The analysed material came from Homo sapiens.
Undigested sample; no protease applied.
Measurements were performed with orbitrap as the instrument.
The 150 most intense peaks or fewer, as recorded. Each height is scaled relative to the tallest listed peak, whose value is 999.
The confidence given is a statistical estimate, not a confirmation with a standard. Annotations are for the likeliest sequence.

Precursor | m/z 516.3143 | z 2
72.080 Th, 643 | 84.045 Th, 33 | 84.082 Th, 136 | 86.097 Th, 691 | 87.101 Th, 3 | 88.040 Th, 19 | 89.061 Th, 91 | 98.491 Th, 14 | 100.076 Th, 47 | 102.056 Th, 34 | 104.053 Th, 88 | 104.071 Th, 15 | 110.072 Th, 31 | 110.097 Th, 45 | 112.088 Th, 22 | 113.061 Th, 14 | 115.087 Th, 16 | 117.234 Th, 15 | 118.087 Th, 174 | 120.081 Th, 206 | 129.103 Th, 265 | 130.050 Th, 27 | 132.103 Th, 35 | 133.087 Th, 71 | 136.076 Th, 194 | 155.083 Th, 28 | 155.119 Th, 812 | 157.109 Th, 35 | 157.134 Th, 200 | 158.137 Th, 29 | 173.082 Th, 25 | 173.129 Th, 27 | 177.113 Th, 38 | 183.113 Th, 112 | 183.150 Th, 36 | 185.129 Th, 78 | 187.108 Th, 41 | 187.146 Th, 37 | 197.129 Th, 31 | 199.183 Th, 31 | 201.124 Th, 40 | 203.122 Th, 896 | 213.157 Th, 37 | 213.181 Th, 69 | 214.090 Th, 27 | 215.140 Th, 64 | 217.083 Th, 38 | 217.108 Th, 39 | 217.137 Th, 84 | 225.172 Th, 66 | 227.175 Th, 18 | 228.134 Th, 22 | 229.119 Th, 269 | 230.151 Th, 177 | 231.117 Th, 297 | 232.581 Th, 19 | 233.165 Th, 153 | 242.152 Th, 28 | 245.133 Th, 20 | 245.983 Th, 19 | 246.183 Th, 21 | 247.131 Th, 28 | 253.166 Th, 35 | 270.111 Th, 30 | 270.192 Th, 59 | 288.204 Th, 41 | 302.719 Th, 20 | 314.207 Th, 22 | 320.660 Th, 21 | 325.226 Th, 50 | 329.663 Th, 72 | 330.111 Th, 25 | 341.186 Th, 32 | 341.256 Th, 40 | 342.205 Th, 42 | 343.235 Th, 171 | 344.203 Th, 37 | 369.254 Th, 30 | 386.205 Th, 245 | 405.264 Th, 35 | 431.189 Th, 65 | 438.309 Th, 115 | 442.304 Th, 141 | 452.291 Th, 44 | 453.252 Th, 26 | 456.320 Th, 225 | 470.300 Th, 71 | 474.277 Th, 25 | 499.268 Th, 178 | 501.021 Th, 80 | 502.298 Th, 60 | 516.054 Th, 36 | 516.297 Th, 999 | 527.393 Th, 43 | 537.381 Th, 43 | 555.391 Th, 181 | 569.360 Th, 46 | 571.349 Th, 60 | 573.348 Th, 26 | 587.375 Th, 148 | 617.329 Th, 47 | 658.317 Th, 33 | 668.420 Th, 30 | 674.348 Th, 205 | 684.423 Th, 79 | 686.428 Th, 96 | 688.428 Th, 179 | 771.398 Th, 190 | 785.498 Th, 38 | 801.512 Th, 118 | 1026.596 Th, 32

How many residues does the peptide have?
Residue count: 9.

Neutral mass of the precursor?
The calculation (m/z − 1.00728) × 2 returns 1030.614 Da.

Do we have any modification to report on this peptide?
No, none to report.

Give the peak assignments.
72.080: immonium V, 84.045: immonium E-H2O, 84.082: immonium K-NH3, 86.097: immonium L/I, 87.101: immonium L/I isotope, 100.076: y1-H2O, 102.056: immonium E, 104.053: immonium M, 118.087: y1, 203.122: a2, 229.119: y2-H2O, 231.117: b2, 247.131: y2, 325.226: ITK-H2O internal, 341.256: KLV internal, 342.205: LVE internal, 343.235: ITK internal, 344.203: b3, 442.304: TKLV internal, 456.320: ITKL internal, 470.300: KLVE internal, 474.277: MITK internal, 569.360: y5-H2O, 573.348: b5, 587.375: y5, 668.420: b6-H2O, 686.428: b6, 688.428: y6, 785.498: b7, 801.512: y7

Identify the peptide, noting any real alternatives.
VMITKLVEV (prob. 99%)

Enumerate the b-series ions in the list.
b2, b3, b5, b6 and b7.